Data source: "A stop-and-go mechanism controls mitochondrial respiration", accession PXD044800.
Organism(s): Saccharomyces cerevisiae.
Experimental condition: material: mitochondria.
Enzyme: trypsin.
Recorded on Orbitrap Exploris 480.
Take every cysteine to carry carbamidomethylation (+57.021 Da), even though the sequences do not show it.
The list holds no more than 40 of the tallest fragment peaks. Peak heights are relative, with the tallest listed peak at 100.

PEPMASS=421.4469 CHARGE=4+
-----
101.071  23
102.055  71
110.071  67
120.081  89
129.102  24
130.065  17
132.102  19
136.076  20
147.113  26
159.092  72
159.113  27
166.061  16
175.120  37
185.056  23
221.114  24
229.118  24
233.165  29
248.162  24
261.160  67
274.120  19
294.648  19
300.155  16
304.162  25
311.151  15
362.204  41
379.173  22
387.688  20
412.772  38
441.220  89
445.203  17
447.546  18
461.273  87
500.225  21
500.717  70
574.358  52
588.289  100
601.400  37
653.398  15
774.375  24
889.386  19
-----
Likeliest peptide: DNIHSVQDWFHER (prob. 99%)
PTMs: none | Calculated monoisotopic mass: 1681.7597 Da | Precursor mass error: -0.7 ppm | Intensity explained: 57% | Bonds covered: 7 of 12 | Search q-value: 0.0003 | Organism: Saccharomyces cerevisiae
Peak labels:
-----
101.071  23 "imm Q"
102.055  71 "imm E"
110.071  67 "imm H"
120.081  89 "imm F"
129.102  24 "unknown"
130.065  17 "unknown"
132.102  19 "unknown"
136.076  20 "unknown"
147.113  26 "unknown"
159.092  72 "imm W"
159.113  27 "unknown"
166.061  16 "unknown"
175.120  37 "y1"
185.056  23 "unknown"
221.114  24 "y3^2+"
229.118  24 "unknown"
233.165  29 "unknown"
248.162  24 "unknown"
261.160  67 "unknown"
274.120  19 "unknown"
294.648  19 "y4^2+"
300.155  16 "unknown"
304.162  25 "y2"
311.151  15 "unknown"
362.204  41 "unknown"
379.173  22 "y5-17^2+"
387.688  20 "y5^2+"
412.772  38 "unknown"
441.220  89 "y3"
445.203  17 "y6^2+"
447.546  18 "y10^3+"
461.273  87 "unknown"
500.225  21 "y7-18^2+"
500.717  70 "y7-17^2+"
574.358  52 "unknown"
588.289  100 "y4"
601.400  37 "unknown"
653.398  15 "unknown"
774.375  24 "y5"
889.386  19 "y6"
-----